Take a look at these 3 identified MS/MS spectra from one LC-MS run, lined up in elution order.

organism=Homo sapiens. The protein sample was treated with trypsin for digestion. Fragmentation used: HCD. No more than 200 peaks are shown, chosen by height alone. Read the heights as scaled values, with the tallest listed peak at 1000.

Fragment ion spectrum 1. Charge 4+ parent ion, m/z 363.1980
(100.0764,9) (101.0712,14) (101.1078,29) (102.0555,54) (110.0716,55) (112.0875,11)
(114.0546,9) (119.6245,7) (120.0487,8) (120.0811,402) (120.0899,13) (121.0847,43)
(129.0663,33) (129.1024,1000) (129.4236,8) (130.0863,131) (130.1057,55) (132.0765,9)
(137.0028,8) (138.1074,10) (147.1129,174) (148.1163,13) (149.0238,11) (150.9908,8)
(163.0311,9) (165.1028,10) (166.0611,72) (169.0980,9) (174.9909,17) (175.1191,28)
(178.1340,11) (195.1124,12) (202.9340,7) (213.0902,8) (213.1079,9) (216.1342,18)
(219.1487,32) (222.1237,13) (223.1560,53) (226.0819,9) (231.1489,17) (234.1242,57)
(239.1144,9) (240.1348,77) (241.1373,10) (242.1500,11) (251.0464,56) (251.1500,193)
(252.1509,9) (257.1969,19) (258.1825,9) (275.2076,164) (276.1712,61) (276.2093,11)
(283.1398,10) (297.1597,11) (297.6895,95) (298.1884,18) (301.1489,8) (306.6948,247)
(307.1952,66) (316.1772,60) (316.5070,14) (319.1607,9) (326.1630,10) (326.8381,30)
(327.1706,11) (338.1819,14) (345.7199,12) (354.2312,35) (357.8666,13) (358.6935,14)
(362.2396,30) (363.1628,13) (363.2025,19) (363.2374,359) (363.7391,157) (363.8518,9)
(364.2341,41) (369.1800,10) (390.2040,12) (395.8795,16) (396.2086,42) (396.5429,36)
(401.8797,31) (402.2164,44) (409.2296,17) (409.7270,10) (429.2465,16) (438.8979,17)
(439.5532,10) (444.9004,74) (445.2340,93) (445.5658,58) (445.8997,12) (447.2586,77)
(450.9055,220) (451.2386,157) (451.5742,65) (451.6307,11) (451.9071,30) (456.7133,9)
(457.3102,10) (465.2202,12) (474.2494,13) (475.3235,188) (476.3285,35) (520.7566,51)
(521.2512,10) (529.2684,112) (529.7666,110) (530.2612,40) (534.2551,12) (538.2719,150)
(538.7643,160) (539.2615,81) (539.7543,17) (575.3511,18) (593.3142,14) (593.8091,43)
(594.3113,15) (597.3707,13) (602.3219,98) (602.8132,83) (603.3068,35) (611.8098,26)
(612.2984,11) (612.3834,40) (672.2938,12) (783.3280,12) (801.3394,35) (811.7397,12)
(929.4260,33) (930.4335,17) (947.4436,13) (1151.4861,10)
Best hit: VFKEENQKGDKK (near certain)
Chemical formula: C63H104N18O21
Order not fixed by the main ion series: N6-Q7, G9-D10
Annotation:
immonium Q: 101.0712
immonium K: 101.1078
immonium E: 102.0555
immonium F: 120.0811
immonium F M+1: 121.0847
y(1)-H2O+: 129.1024
y(1)-NH3+: 130.0863
y(1)-H2O+ M+1: 130.1057
y(2)++: 138.1074
y(1)+: 147.1129
y(1)+ M+1: 148.1163
a(2)+: 219.1487
y(2)-H2O+: 257.1969
y(2)-NH3+: 258.1825
y(2)+: 275.2076
y(2)+ M+1: 276.2093
KGD internal: 301.1489
precursor-H2O++++: 358.6935
y(10)+++: 401.8797
y(10)+++ M+1: 402.2164
y(7)++: 409.2296
y(7)++ M+1: 409.7270
y(4)-H2O+: 429.2465
y(4)+: 447.2586
y(11)+++: 450.9055
y(11)+++ M+1: 451.2386
y(11)+++ M+2: 451.5742
y(11)+++ M+3: 451.9071
y(9)-H2O++: 529.2684
y(9)-H2O++ M+1: 529.7666
FKEE internal: 534.2551
y(9)++: 538.2719
y(5)+: 575.3511
y(10)-H2O++: 593.3142
y(10)-NH3++: 593.8091
y(10)-NH3++ M+1: 594.3113
y(10)++: 602.3219

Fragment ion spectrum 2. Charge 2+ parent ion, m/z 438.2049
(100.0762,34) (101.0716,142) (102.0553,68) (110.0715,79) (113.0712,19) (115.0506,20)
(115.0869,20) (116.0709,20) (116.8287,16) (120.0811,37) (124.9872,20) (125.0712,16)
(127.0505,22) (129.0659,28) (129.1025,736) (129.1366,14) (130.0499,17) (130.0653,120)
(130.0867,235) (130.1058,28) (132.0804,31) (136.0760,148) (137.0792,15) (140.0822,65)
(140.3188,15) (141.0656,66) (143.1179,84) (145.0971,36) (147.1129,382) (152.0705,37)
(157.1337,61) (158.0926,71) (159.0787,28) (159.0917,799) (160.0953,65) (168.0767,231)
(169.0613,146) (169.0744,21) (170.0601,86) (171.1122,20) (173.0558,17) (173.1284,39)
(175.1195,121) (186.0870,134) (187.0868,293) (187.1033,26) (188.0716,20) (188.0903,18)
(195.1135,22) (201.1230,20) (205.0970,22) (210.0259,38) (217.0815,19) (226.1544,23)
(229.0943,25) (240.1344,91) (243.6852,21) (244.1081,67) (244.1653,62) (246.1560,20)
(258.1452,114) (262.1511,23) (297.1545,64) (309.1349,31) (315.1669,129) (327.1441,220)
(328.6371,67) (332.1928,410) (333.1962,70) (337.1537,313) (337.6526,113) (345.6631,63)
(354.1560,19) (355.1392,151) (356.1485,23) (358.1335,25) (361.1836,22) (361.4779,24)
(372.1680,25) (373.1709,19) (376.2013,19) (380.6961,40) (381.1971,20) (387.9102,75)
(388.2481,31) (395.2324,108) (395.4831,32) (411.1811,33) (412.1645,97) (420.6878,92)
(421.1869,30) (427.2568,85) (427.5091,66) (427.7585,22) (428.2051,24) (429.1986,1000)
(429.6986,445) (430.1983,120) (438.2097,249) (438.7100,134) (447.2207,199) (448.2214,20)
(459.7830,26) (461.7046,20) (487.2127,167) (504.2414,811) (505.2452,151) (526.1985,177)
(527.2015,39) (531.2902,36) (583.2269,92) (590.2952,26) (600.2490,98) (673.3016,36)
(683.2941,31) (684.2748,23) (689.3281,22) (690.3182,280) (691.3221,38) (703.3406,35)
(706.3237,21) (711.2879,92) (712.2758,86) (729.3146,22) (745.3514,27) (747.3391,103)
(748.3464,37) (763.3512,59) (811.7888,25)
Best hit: QGWGDGQK (near certain)
Chemical formula: C37H54N12O13
Order not fixed by the main ion series: G6-Q7
Annotation:
a(1)+: 101.0716
y(1)-H2O+: 129.1025
y(1)-NH3+: 130.0867
y(1)+: 147.1129
a(2)+: 158.0926
immonium W: 159.0917
immonium W M+1: 160.0953
b(2)-H2O+: 168.0767
b(2)-NH3+: 169.0613
GD internal: 173.0558
b(2)+: 186.0870
y(5)-NH3++: 244.1081
y(2)-NH3+: 258.1452
y(3)-NH3+: 315.1669
y(3)+: 332.1928
y(3)+ M+1: 333.1962
y(6)-NH3++: 337.1537
y(6)-NH3++ M+1: 337.6526
y(6)++: 345.6631
b(3)-H2O+: 354.1560
b(3)-NH3+: 355.1392
GDGQ internal: 358.1335
b(3)+: 372.1680
b(4)-H2O+: 411.1811
b(4)-NH3+: 412.1645
precursor-H2O++: 429.1986
precursor-H2O++ M+1: 429.6986
precursor-H2O++ M+2: 430.1983
y(4)+: 447.2207
y(4)+ M+1: 448.2214
y(5)-NH3+: 487.2127
y(5)+: 504.2414
y(5)+ M+1: 505.2452
b(5)-H2O+: 526.1985
b(5)-H2O+ M+1: 527.2015
b(6)-H2O+: 583.2269
y(6)-NH3+: 673.3016
y(6)+: 690.3182
y(6)+ M+1: 691.3221
b(7)-H2O+: 711.2879
b(7)-NH3+: 712.2758
y(7)+: 747.3391
y(7)+ M+1: 748.3464

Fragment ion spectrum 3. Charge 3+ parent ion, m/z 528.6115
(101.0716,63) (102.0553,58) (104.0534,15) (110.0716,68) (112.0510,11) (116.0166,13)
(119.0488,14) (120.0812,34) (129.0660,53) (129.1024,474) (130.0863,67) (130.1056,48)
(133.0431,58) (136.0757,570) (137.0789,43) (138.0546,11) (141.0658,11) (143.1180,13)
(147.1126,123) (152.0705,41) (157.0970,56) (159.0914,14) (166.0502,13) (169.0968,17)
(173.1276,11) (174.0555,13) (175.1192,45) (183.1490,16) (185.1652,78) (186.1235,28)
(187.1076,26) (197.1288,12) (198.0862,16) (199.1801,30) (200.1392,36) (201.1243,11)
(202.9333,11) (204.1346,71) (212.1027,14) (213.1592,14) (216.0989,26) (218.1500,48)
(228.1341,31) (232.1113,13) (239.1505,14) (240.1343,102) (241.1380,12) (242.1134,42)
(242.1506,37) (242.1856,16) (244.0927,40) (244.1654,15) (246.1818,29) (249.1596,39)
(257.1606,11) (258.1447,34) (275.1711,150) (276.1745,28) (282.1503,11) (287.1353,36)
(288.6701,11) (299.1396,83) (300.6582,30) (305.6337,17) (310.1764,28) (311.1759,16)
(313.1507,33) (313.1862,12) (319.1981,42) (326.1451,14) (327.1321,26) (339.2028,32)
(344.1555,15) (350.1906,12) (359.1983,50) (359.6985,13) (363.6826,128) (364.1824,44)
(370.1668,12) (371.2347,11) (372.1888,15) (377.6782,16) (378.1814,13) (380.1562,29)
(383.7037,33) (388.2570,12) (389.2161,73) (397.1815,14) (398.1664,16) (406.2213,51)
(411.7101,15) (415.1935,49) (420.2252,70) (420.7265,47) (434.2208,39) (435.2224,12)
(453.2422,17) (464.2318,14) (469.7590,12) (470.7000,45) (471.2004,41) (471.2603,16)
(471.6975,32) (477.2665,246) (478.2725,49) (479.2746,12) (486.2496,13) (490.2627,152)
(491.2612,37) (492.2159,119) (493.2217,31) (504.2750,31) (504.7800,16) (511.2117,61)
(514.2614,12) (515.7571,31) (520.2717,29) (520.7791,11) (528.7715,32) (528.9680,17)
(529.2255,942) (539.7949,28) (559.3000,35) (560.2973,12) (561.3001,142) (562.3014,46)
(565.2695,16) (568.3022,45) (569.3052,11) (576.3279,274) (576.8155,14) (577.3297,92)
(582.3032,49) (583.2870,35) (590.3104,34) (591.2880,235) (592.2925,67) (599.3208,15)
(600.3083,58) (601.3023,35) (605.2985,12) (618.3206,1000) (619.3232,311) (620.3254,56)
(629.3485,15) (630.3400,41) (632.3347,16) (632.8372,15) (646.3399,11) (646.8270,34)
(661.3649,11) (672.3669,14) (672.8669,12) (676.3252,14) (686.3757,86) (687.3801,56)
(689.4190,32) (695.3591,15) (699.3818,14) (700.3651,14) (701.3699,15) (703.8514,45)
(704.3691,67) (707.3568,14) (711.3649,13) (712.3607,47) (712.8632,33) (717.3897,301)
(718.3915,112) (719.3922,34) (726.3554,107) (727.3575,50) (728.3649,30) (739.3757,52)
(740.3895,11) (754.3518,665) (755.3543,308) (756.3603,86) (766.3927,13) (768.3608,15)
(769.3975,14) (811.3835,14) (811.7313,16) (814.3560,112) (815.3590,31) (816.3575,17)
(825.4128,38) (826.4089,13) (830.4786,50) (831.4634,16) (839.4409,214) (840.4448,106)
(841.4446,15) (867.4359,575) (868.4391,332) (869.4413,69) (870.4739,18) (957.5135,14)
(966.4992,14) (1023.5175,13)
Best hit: YRGDVYLVGATNAGK (near certain)
Chemical formula: C70H110N20O22
Order not fixed by the main ion series: Y1-D4
Annotation:
GA-CO internal: 101.0716
GA internal: 129.0660
y(1)-H2O+: 129.1024
y(1)-NH3+: 130.0863
y(1)-H2O+ M+1: 130.1056
immonium Y: 136.0757
immonium Y M+1: 137.0789
y(1)+: 147.1126
VG internal: 157.0970
LV-CO internal: 185.1652
y(2)-H2O+: 186.1235
y(2)-NH3+: 187.1076
TN-H2O internal: 198.0862
y(2)+: 204.1346
LV internal: 213.1592
TN internal: 216.0989
VGA internal: 228.1341
y(3)-H2O+: 257.1606
y(3)-NH3+: 258.1447
y(3)+: 275.1711
y(3)+ M+1: 276.1745
ATN internal: 287.1353
y(7)-H2O++: 300.6582
GATN internal: 344.1555
y(8)-H2O++: 350.1906
y(8)++: 359.1983
y(8)++ M+1: 359.6985
y(4)-NH3+: 372.1888
b(6)++: 377.6782
b(6)++ M+1: 378.1814
y(4)+: 389.2161
b(7)++: 434.2208
y(5)+: 490.2627
y(5)+ M+1: 491.2612
b(4)+: 492.2159
b(4)+ M+1: 493.2217
y(6)+: 561.3001
y(6)+ M+1: 562.3014
b(5)+: 591.2880
b(5)+ M+1: 592.2925
y(7)-H2O+: 600.3083
y(7)+: 618.3206
y(7)+ M+1: 619.3232
y(7)+ M+2: 620.3254
y(8)-H2O+: 699.3818
y(8)-NH3+: 700.3651
y(8)+: 717.3897
y(8)+ M+1: 718.3915
y(8)+ M+2: 719.3922
a(6)+: 726.3554
a(6)+ M+1: 727.3575
a(6)+ M+2: 728.3649
b(6)+: 754.3518
b(6)+ M+1: 755.3543
b(6)+ M+2: 756.3603
y(9)+: 830.4786
a(7)+: 839.4409
a(7)+ M+1: 840.4448
a(7)+ M+2: 841.4446
b(7)+: 867.4359
b(7)+ M+1: 868.4391
b(7)+ M+2: 869.4413
b(8)+: 966.4992
b(9)+: 1023.5175